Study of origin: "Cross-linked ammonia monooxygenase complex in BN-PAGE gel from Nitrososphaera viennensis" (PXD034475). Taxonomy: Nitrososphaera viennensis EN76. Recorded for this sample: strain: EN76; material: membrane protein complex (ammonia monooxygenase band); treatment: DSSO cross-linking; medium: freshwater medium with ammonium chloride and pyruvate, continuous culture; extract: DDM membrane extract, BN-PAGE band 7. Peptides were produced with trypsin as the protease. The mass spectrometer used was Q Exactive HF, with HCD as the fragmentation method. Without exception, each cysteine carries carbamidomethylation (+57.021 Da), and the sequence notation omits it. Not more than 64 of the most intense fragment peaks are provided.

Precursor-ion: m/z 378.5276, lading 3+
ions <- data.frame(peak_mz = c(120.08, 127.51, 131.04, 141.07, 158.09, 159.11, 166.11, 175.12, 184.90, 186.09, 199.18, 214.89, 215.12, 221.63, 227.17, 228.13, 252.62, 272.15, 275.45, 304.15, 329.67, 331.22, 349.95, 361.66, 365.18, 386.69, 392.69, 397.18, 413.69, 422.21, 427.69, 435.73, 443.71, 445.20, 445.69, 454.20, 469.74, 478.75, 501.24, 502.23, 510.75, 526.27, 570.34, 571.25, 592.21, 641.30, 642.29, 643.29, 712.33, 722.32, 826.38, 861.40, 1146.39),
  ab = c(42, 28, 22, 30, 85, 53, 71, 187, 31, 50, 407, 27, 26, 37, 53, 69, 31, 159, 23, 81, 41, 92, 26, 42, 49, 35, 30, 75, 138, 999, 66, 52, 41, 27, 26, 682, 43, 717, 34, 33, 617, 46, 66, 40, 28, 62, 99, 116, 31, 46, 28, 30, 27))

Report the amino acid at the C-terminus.
R (arginine).

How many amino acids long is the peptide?
It has 9 residues.

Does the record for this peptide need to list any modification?
Yes, as follows: oxidation on M6.

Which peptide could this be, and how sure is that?
#1 ILNADM[+15.9949]ERR | high, 99%

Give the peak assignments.
158.09: y1-NH3 | 166.11: y2++ | 175.12: y1 | 186.09: NA internal | 199.18: a2 | 221.63: y3-H2O++ | 227.17: b2 | 228.13: LN internal | 272.15: y4-CH4SO++ | 304.15: y4++ | 329.67: y5-CH4SO++ | 331.22: y2 | 361.66: y5++ | 365.18: y6-CH4SO++ | 397.18: y6++ | 422.21: y7-CH4SO++ | 445.20: y7-H2O++ | 445.69: y7-NH3++ | 454.20: y7++ | 478.75: y8-CH4SO++ | 502.23: y8-NH3++ | 510.75: y8++ | 722.32: y5